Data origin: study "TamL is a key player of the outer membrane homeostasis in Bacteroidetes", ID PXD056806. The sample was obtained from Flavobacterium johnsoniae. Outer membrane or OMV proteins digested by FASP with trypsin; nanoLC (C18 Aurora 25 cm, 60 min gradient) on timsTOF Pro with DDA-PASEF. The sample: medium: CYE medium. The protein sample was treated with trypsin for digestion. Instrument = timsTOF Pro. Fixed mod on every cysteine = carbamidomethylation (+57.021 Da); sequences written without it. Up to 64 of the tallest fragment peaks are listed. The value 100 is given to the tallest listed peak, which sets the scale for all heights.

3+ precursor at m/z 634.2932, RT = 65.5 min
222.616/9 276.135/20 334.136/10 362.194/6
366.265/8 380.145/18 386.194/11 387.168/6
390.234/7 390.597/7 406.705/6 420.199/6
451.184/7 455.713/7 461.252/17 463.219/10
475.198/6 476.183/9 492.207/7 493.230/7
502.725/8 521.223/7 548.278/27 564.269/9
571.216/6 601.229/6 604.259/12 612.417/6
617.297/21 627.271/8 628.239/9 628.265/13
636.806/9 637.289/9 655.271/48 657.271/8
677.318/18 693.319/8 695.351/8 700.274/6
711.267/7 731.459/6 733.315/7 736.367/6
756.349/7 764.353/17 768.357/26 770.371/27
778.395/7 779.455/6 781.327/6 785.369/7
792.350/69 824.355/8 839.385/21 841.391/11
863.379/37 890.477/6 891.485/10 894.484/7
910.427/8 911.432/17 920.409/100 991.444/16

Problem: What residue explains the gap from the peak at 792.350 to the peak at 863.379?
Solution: The gap amounts to 71.029; the matching residue is alanine (A) at residue mass 71.037.

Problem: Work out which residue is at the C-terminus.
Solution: It is lysine (K).

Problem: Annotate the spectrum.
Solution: 461.252 is y4; 548.278 is y5 +S; 677.318 is y6 +E; 792.350 is y7 +D; 863.379 is y8 +A; 920.409 is y9 +G; 991.444 is y10 +A; 276.135 is b2 +FQ; 492.207 is b4 +TD; 655.271 is b5 +Y; 768.357 is b6 +L; 839.385 is b7 +A; 910.427 is b8 +A; 222.616 is y4-NH3(2+); 627.271 is a5; 380.145 is int TDY; 463.219 is int DYLA; 493.230 is int TDYL

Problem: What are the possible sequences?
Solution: FQTDYLAAAGADESWGAK (confident)

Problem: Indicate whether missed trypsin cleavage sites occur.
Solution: None were missed.

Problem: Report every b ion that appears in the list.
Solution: b2, b4, b5, b6, b7 and b8.

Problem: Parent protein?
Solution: TonB-linked outer membrane protein, SusC/RagA family (SAMN05444388_10228, A0A1M5IBV6), residues 274 to 291.